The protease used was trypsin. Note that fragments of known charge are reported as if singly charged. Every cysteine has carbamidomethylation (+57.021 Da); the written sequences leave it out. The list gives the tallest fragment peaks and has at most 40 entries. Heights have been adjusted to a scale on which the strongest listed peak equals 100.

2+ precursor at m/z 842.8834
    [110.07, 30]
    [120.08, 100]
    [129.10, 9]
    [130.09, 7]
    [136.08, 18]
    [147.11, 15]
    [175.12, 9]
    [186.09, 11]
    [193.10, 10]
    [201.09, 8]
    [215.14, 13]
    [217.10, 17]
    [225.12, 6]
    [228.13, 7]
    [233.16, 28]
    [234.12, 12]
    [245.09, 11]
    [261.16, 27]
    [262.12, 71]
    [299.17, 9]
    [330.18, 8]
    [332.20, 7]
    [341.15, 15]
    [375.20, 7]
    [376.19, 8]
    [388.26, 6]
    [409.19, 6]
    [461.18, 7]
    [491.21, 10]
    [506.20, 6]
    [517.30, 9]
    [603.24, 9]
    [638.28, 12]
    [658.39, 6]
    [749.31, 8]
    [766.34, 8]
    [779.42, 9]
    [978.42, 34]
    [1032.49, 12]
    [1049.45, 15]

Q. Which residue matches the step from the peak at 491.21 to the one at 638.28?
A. The distance between the peaks is 147.07, which fits the residue mass of phenylalanine (F), 147.07.

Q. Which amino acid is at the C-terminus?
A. K, lysine.

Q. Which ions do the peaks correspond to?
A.
  147.11 y1
  376.19 y3
  491.21 y4
  638.28 y5
  766.34 y6
  978.42 y8
  1049.45 y9
  262.12 b2
  409.19 b3
  129.10 y1-18
  130.09 y1-17
  749.31 y6-17
  245.09 b2-17
  506.20 b4-17
  234.12 a2
  228.13 NL internal
  299.17 NLA internal
  341.15 PDQ internal
  375.20 FNL internal
  603.24 PDQFD internal
  120.08 imm(F)

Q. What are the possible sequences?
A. FNFNLAPDQFDNDK
Confidence in the match: 99%

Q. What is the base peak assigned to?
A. m/z 120.08 represents imm(F), namely the immonium ion of phenylalanine.